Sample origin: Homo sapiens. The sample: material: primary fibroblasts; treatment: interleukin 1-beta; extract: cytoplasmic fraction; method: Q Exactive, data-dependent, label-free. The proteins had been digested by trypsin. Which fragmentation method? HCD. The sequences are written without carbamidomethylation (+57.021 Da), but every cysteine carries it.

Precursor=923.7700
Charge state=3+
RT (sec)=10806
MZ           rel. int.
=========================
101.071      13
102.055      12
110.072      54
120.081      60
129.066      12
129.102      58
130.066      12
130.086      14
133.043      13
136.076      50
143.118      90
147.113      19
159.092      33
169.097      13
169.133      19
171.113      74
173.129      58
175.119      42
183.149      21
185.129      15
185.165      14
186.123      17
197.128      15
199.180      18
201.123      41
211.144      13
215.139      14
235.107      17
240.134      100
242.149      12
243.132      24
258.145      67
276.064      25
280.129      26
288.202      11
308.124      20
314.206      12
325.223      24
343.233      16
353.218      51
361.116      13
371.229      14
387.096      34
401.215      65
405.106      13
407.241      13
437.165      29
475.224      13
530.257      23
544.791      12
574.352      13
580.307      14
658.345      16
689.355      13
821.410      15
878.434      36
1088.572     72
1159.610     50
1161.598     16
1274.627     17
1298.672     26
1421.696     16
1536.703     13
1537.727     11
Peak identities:
* 102.055 = imm E
* 120.081 = imm F
* 133.043 = imm C(cam)
* 136.076 = imm Y
* 143.118 = a2
* 169.097 = int(AP)
* 171.113 = b2
* 173.129 = int(SI-CO)
* 175.119 = y1
* 183.149 = int(PL-CO)
* 201.123 = int(SI)
* 211.144 = int(PL)
* 215.139 = int(IE-CO)
* 240.134 = b3-H2O
* 243.132 = int(IE)
* 258.145 = b3
* 276.064 = int(CD)
* 314.206 = int(SII)
* 343.233 = a4
* 353.218 = b4-H2O
* 361.116 = int(DMN)
* 371.229 = b4
* 387.096 = int(ECD-H2O)
* 401.215 = y3
* 405.106 = int(ECD)
* 530.257 = y4
* 544.791 = y9^2+
* 580.307 = y10^2+
* 658.345 = y5
* 821.410 = y6
* 878.434 = y7
* 1088.572 = y9
* 1159.610 = y10
* 1274.627 = y11
* 1421.696 = y12
Possible peptides: {"AVSIIECDMNVDFDAPLGYKEPER via the M+1 peak": "highly likely, 90%"}
PTMs: only the fixed ones
Monoisotopic mass: 2767.2833 Da
Bond coverage: 13 of 23
Protein: Ubiquitin recognition factor in ER-associated degradation protein 1 (UFD1, Q92890)
Residues: 179-202
Species: Homo sapiens
Observed mass: 2768.288 Da (M+1 peak)
Order not shown by the fragments: A1-V2, I5-D12, P16-L17, P22-E23